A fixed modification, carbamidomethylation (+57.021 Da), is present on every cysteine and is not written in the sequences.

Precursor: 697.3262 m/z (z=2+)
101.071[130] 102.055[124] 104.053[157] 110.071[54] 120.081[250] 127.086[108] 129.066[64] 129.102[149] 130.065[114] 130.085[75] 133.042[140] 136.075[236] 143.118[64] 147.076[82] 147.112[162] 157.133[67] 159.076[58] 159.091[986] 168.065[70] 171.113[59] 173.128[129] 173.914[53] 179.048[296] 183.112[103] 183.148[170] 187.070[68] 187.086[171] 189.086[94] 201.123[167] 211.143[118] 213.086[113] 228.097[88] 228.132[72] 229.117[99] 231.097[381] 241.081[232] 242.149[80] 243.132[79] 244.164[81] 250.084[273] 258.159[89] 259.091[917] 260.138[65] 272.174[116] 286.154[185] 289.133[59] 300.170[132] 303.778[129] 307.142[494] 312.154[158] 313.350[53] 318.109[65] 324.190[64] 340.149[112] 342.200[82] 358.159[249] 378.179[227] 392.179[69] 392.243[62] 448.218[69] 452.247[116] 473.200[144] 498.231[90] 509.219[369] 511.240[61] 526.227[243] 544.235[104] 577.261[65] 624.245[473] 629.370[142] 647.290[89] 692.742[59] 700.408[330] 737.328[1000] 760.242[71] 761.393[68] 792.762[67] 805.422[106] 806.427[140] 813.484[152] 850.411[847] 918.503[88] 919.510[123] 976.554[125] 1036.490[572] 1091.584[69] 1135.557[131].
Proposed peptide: EEVWLLDMACK (99%)
Modifications: only the fixed ones; Mass error: -2.8 ppm; Cleavages seen: 9 of 10; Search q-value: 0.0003; Observed mass: 1392.638 Da; Specificity: one end was not made by the enzyme; Order taken from the database: none
Matched peaks: {"147.11": "y1", "307.14": "y2", "378.18": "y3", "509.22": "y4", "624.25": "y5", "737.33": "y6", "850.41": "y7", "1036.49": "y8", "1135.56": "y9", "259.09": "b2", "358.16": "b3", "544.24": "b4", "129.10": "y1-18", "130.09": "y1-17", "289.13": "y2-18", "241.08": "b2-18", "340.15": "b3-18", "526.23": "b4-18", "102.06": "a1", "231.10": "a2", "201.12": "internal-EV-28", "229.12": "internal-EV", "258.16": "internal-VW-28", "272.17": "internal-WL-28", "286.15": "internal-VW", "300.17": "internal-WL", "318.11": "internal-DMA", "342.20": "internal-LLD", "104.05": "imm M", "133.04": "imm C(cam)", "159.09": "imm W"}

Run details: The sample under study is from Actinia fragacea. Conditions of this sample: extract: SDT buffer protein extract, trypsin digest. The proteins had been digested by trypsin. The instrument was Q Exactive HF, and the fragmentation method was HCD.